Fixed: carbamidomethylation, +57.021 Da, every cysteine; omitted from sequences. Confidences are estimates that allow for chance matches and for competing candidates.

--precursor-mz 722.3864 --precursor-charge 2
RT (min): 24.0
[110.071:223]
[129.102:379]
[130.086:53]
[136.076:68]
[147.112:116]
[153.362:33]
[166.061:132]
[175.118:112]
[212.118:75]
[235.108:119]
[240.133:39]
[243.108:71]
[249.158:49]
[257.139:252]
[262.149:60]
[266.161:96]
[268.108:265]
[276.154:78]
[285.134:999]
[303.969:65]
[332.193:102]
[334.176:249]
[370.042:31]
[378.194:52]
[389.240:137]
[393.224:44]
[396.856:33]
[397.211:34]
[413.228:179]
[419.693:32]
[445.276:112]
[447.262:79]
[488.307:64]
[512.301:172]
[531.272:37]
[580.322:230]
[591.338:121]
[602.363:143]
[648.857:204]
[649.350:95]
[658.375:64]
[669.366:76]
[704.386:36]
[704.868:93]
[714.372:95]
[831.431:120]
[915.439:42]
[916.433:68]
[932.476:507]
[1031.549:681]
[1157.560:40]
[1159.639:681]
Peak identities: {"y1": 175.118, "y2": 262.149, "y5": 602.363, "y7": 831.431, "y8": 932.476, "y9": 1031.549, "y10": 1159.639, "y10 2+": 580.322, "y11 2+": 648.857, "b2": 285.134, "b3": 413.228, "b4": 512.301, "y8-NH3": 915.439, "a2": 257.139, "internal HK": 266.161, "Imm-H": 110.071}
Best hit: FHKVTNDNLLSR - 0.99
Precursor mass error: -3.3 ppm
Backbone bonds with an ion: 8 of 11
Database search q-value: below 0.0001
Protein: Titin (Ttn, A2ASS6)
Taxon: Mus musculus
Residues the ladder does not order: N6-D7, N8-L10

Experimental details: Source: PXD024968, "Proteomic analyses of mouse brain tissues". The sample was taken from Mus musculus. Digested with trypsin. Acquisition: HCD on Q Exactive HF.